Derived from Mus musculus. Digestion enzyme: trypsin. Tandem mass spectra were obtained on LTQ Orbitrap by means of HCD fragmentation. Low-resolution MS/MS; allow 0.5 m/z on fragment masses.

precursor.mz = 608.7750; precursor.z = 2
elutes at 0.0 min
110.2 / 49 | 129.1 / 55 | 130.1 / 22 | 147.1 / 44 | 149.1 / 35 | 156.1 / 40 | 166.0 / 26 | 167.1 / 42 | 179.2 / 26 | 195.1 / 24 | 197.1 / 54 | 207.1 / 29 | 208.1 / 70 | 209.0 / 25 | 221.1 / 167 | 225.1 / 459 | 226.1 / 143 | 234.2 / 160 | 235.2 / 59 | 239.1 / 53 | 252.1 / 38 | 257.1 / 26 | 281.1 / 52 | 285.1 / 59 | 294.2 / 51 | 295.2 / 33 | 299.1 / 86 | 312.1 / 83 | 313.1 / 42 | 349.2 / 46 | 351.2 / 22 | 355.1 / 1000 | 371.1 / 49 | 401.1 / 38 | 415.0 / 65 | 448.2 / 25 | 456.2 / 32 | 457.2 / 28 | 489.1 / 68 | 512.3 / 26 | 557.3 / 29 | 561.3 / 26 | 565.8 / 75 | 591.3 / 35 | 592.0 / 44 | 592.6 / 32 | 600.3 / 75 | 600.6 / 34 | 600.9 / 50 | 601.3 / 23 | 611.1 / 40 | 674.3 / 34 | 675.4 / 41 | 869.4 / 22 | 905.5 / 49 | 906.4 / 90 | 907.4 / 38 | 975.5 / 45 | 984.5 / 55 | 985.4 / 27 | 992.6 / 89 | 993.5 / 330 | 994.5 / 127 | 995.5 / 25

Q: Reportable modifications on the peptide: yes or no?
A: No, none to report.

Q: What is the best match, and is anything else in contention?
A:
- SHSGSSPEVDSK (prob. 99%)

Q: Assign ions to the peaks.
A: imm(H) at 110.2 | y1-H2O at 129.1 | y1 at 147.1 | a2 at 197.1 | b2-H2O at 207.1 | b2 at 225.1 | y2 at 234.2 | b3-H2O at 294.2 | b3 at 312.1 | y3 at 349.2 | b4-H2O at 351.2 | y4 at 448.2 | b5 at 456.2 | y6 at 674.3 | y9 at 905.5 | y10-NH3 at 975.5 | y10 at 992.6